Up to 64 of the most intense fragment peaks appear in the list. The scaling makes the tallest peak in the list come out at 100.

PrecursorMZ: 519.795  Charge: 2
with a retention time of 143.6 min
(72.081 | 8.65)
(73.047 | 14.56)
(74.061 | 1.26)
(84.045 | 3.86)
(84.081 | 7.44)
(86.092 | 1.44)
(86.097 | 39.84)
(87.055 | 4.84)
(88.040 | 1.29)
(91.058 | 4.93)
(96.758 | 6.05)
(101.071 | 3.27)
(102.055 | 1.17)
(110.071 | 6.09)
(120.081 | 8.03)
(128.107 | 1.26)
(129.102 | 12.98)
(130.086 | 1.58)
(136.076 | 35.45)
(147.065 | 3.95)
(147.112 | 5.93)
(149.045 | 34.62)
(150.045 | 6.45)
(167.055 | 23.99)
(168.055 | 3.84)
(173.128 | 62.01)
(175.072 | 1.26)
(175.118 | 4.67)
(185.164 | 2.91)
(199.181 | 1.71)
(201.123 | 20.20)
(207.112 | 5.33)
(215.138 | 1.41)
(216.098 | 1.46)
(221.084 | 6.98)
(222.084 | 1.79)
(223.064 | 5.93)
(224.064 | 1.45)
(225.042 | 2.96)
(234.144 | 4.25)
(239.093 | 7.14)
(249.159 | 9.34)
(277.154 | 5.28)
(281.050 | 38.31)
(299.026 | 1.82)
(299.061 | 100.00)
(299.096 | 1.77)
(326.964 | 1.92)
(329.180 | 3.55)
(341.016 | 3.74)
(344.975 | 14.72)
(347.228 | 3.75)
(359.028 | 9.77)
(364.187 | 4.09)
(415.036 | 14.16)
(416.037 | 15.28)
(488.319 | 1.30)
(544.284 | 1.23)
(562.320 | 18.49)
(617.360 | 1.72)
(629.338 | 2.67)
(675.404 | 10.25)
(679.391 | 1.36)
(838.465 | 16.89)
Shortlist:
1. SLYISQLSK (confident)
Modifications: none
Monoisotopic mass: 1037.5757 Da
Intensity explained: 39%
Backbone bonds with an ion: 6 of 8
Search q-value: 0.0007
Residues the ladder does not order: S1-L2, S5-Q6
Fragment annotation:
84.045,imm. Q-17
84.081,imm. K-17
86.097,imm. L/I
101.071,imm. Q
129.102,y1-18
130.086,y1-17
136.076,imm. Y
147.112,y1
173.128,a2
201.123,b2
234.144,y2
329.180,int(ISQ)
347.228,y3
364.187,b3
562.320,y5
675.404,y6
838.465,y7

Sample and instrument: The sample was obtained from Trichoplax sp. H2. Conditions of this sample: material: whole animals. The sample was digested using trypsin. How were the spectra acquired? On Q Exactive, using HCD.